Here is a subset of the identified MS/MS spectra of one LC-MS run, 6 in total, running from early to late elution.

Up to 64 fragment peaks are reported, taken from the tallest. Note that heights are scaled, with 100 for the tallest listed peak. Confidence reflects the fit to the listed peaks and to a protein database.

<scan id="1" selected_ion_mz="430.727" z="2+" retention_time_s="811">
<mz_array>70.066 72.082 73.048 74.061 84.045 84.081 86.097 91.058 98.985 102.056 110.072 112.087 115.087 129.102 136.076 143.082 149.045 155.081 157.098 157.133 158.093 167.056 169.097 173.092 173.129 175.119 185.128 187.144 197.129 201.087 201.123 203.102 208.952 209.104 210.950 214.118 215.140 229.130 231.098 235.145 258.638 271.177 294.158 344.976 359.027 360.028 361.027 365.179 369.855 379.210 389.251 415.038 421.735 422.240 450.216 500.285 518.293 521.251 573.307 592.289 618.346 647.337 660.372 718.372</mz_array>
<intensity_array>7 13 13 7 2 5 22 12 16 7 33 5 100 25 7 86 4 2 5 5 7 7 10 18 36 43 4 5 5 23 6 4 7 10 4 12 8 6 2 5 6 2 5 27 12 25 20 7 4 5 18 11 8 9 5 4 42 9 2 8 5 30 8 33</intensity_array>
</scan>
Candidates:
  AAAEETIR [99%]
Chemical formula: C35H61N11O14; Matched intensity: 54%; Backbone bonds with an ion: 5 of 7; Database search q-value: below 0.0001; Residues the ladder does not order: T6-I7
What each peak is: 74.061 (imm T), 84.045 (imm E-H2O), 86.097 (imm L/I), 102.056 (imm E), 112.087 (imm R-NH3), 115.087 (a2), 143.082 (b2), 158.093 (y1-NH3), 173.092 (int. AE-CO), 175.119 (y1), 187.144 (int. TI-CO), 197.129 (int. TI-H2O), 201.087 (int. AE), 203.102 (int. ET-CO), 214.118 (b3), 215.140 (int. TI), 231.098 (int. ET), 271.177 (y2-NH3), 389.251 (y3), 500.285 (y4-H2O), 518.293 (y4), 647.337 (y5), 718.372 (y6)

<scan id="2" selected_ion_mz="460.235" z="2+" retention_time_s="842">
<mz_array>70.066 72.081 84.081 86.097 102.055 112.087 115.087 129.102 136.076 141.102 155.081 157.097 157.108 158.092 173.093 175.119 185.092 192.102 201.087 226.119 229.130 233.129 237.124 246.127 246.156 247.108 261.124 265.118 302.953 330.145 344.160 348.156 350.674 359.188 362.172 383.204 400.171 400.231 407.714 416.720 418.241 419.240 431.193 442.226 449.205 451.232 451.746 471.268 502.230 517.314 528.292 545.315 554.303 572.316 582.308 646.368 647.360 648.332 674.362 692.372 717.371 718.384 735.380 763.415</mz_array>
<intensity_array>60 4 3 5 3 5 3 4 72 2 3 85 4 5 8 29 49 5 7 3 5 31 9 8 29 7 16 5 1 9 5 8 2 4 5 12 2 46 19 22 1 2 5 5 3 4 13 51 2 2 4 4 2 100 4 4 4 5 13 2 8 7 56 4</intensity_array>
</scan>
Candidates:
  SPYTAPQR [99%]
Chemical formula: C40H62N12O13; Matched intensity: 83%; Backbone bonds with an ion: 6 of 7; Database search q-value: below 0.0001; Residues the ladder does not order: P6-Q7
What each peak is: 70.066 (imm P), 112.087 (imm R-NH3), 136.076 (imm Y), 155.081 (int. TA-H2O), 157.097 (a2), 157.108 (y1-H2O), 158.092 (y1-NH3), 173.093 (int. TA), 175.119 (y1), 185.092 (b2), 226.119 (int. PQ), 233.129 (int. PY-CO), 237.124 (int. YT-CO), 247.108 (int. YT-H2O), 261.124 (int. PY), 265.118 (int. YT), 330.145 (b3-H2O), 344.160 (int. PYT-H2O), 348.156 (b3), 359.188 (y6-H2O^2+), 362.172 (int. PYT), 383.204 (y3-NH3), 400.231 (y3), 407.714 (y7-H2O^2+), 416.720 (y7^2+), 431.193 (b4-H2O), 449.205 (b4), 451.232 (prec-H2O^2+), 471.268 (y4), 502.230 (b5-H2O), 554.303 (y5-H2O), 572.316 (y5), 717.371 (y6-H2O), 735.380 (y6)

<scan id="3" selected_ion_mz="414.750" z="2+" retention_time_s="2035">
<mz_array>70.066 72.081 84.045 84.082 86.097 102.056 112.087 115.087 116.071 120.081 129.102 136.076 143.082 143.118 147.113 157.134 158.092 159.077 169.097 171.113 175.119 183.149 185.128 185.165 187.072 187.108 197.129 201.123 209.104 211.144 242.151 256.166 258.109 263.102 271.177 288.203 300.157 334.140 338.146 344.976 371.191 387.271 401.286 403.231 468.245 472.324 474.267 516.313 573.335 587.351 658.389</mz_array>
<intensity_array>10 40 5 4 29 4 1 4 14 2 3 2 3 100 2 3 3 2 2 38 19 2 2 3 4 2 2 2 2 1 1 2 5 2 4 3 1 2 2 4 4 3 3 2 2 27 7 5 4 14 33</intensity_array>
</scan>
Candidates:
  AVADALIR [99%]
Chemical formula: C36H65N11O11; Matched intensity: 77%; Backbone bonds with an ion: 6 of 7; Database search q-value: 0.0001; Residues the ladder does not order: A1-V2
What each peak is: 72.081 (imm V), 86.097 (imm L/I), 112.087 (imm R-NH3), 143.118 (a2), 157.134 (int. AL-CO), 158.092 (y1-NH3), 159.077 (int. AD-CO), 171.113 (b2), 175.119 (y1), 185.128 (int. AL), 187.072 (int. AD), 242.151 (b3), 258.109 (int. ADA), 271.177 (y2-NH3), 288.203 (y2), 300.157 (int. DAL), 371.191 (int. ADAL), 401.286 (y3), 472.324 (y4), 587.351 (y5), 658.389 (y6)

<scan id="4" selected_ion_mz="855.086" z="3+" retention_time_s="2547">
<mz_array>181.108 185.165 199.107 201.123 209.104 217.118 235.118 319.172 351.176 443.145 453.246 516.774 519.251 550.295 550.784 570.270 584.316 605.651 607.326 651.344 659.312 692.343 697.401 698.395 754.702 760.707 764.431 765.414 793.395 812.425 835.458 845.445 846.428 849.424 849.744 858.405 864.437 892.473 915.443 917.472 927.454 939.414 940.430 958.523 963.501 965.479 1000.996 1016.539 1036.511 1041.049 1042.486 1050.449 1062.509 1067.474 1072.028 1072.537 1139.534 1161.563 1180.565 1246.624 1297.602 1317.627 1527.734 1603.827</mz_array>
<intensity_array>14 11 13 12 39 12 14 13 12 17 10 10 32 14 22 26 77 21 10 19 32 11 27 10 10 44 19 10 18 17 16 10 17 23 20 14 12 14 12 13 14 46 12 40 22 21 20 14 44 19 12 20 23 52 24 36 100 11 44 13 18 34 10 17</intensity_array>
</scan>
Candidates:
  WPHAAATLGGNAVHIQGTFDAESGR [90%]
Chemical formula: C112H167N35O35; Matched intensity: 36%; Backbone bonds with an ion: 12 of 24; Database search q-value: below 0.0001; Residues the ladder does not order: W1-P2, A6-L8, G9-V13, G17-F19, A21-E22, S23-R25
What each peak is: 319.172 (y3), 351.176 (int. HAAA), 519.251 (y5), 659.312 (y12^2+), 692.343 (b14^2+), 760.707 (y23^3+), 858.405 (y17^2+), 939.414 (y9), 965.479 (b19^2+), 1000.996 (y20^2+), 1036.511 (y21^2+), 1050.449 (y10-NH3), 1067.474 (y10), 1072.028 (y22^2+), 1072.537 (y22^2+ M+1), 1180.565 (y11), 1246.624 (b13), 1317.627 (y12)

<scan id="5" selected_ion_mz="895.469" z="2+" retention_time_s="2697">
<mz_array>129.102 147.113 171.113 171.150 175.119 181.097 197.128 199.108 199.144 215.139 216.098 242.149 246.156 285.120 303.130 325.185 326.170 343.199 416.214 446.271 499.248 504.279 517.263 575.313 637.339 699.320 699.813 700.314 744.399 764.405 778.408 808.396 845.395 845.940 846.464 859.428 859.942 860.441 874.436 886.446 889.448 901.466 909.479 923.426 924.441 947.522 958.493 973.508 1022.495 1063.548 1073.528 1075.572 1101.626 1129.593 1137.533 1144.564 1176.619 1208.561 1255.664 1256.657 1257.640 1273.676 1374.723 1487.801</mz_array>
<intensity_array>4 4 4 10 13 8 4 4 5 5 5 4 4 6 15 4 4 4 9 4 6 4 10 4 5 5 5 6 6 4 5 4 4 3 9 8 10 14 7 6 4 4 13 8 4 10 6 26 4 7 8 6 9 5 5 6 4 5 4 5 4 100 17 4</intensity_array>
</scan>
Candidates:
  SSQLTPTQTSALASLER [99%]
Chemical formula: C74H128N22O29; Matched intensity: 55%; Backbone bonds with an ion: 10 of 16; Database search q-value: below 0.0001; Residues the ladder does not order: S1-Q3, S10-L12, S14-E16
What each peak is: 171.113 (int. TP-CO), 175.119 (y1), 181.097 (int. TP-H2O), 197.128 (int. LT-H2O), 199.108 (int. TP), 215.139 (int. LT), 216.098 (int. SQ), 242.149 (int. QL), 285.120 (b3-H2O), 303.130 (b3), 325.185 (int. QLT-H2O), 343.199 (int. QLT), 416.214 (b4), 499.248 (b5-H2O), 504.279 (y4), 517.263 (b5), 575.313 (y5), 637.339 (y12^2+), 744.399 (y14^2+), 846.464 (y8), 947.522 (y9), 1075.572 (y10), 1176.619 (y11), 1255.664 (y12-H2O), 1256.657 (y12-NH3), 1273.676 (y12), 1374.723 (y13), 1487.801 (y14)

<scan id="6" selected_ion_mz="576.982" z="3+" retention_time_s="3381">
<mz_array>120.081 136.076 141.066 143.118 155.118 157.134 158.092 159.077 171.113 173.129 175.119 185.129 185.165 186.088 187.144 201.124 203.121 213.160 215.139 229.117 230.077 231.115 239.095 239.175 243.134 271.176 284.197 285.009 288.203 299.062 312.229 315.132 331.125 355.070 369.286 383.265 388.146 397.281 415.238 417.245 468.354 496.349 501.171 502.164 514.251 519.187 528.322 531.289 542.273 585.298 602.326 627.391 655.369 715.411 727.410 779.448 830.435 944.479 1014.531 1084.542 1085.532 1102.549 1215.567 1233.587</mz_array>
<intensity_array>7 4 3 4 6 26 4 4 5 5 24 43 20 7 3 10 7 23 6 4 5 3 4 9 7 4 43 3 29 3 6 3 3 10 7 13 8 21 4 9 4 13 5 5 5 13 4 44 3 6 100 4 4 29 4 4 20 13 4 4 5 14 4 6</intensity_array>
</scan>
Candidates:
  LAVLVMGTNDLANELR [99%]
Chemical formula: C74H129N21O24S; Matched intensity: 85%; Backbone bonds with an ion: 13 of 15; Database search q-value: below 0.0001; Residues the ladder does not order: L1-A2, G7-T8
What each peak is: 141.066 (int. GT-H2O), 143.118 (int. AV-CO), 157.134 (a2), 158.092 (y1-NH3), 159.077 (int. GT), 171.113 (int. AV), 175.119 (y1), 185.129 (b2), 185.165 (int. VL-CO), 186.088 (int. AN), 201.124 (int. DL-CO), 203.121 (int. VM-CO), 213.160 (int. VL), 215.139 (int. EL-CO), 229.117 (int. DL), 230.077 (int. ND), 231.115 (int. VM), 243.134 (int. EL), 271.176 (y2-NH3), 284.197 (b3), 288.203 (y2), 312.229 (int. VLV), 315.132 (int. ANE), 331.125 (int. TND), 369.286 (a4), 383.265 (int. AVLV), 388.146 (int. GTND), 397.281 (b4), 417.245 (y3), 468.354 (a5), 496.349 (b5), 531.289 (y4), 585.298 (y5-NH3), 602.326 (y5), 627.391 (b6), 715.411 (y6), 830.435 (y7), 944.479 (y8), 1014.531 (b10), 1084.542 (y10-H2O), 1085.532 (y10-NH3), 1102.549 (y10), 1233.587 (y11)

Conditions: The specimen is from Frankia alni ACN14a. Experimental condition: strain: ACN14a. Digestion: trypsin. MS instrument: Q Exactive.